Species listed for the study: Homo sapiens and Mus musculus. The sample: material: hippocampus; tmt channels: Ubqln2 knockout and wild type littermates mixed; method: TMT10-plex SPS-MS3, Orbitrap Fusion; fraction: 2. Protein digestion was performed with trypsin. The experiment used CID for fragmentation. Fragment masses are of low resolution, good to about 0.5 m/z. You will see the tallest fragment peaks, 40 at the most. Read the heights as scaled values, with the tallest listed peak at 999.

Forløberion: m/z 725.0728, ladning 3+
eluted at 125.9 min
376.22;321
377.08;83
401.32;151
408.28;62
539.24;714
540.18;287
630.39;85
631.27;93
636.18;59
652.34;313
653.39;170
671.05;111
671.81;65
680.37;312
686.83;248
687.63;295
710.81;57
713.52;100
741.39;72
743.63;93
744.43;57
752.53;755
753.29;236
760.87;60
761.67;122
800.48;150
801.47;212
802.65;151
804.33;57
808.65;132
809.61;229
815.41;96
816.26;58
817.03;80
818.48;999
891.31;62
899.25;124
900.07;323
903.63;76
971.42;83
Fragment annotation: 376.22 (y1 +K[TMT6plex]) | 539.24 (y2 +Y) | 652.34 (y3 +I) | 815.41 (y4 +Y) | 408.28 (y4²⁺) | 741.39 (b4) | 971.42 (b6 +TE) | 636.18 (b9²⁺ +N[Deamidated]GQ) | 761.67 (b11²⁺ +SY) | 899.25 (b13²⁺ +IY) | 671.05 (b10-H2O²⁺) | 752.53 (b11-H2O²⁺) | 713.52 (a4) | 377.08 (y1 isotope) | 540.18 (y2 isotope) | 653.39 (y3 isotope) | 816.26 (y4 isotope)
Candidates, best first:
1. [TMT6plex]-VIIWTEN[Deamidated]GQSYIYK[TMT6plex]	70%
2. [TMT6plex]-VIIWTENGQSYIYK[TMT6plex] via the M+1 peak	20%
3. [TMT6plex]-VIIWTENGQ[Deamidated]SYIYK[TMT6plex]	5%
Precursor neutral mass: 2172.197 Da